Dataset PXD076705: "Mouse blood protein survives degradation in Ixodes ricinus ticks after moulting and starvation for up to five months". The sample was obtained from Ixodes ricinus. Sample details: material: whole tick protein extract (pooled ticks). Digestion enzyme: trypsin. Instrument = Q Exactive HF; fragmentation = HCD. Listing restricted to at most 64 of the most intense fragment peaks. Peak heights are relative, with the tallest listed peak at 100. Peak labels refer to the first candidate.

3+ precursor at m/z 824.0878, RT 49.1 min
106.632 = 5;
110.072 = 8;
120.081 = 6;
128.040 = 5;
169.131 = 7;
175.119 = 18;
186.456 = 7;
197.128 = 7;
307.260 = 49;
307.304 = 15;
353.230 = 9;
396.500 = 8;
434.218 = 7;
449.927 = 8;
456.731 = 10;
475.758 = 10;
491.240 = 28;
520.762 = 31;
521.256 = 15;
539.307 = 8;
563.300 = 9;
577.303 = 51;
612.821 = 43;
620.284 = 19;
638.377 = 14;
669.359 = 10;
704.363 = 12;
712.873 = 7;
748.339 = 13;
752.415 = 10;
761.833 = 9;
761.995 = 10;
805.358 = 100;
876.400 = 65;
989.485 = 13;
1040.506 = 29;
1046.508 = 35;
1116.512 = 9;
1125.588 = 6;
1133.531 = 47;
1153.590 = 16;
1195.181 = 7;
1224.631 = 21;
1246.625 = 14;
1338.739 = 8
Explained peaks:
175.119: y1
197.128: PV internal
353.230: b3
434.218: y3
456.731: b7(2+)
491.240: y4
520.762: b8(2+)
539.307: b4
577.303: b9(2+)
612.821: b10(2+)
620.284: y5
638.377: b5
669.359: b11(2+)
704.363: b12-17(2+)
712.873: b12(2+)
748.339: y6
752.415: b6
805.358: y7
876.400: y8
989.485: y9
1040.506: b8
1046.508: y10
1116.512: y11-17
1133.531: y11
1153.590: b9
1224.631: b10
1246.625: y12
ID: RPVWVNC[Carbamidomethyl]QLALSGLAGQEGC[Carbamidomethyl]VR, 99%
Modifications: carbamidomethylation on C7 and carbamidomethylation on C20; Chemical formula: C105H172N34O31S2; Monoisotopic mass: 2469.2369 Da; Matched intensity: 77%; Backbone bonds with an ion: 18 of 21; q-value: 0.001; From protein: Putative vitellogenin-2 (A0A131Y9E6); Position in protein: 450-471; Organism: Ixodes ricinus; Observed mass: 2469.242 Da; Residues the ladder does not order: R1-V3, C20-V21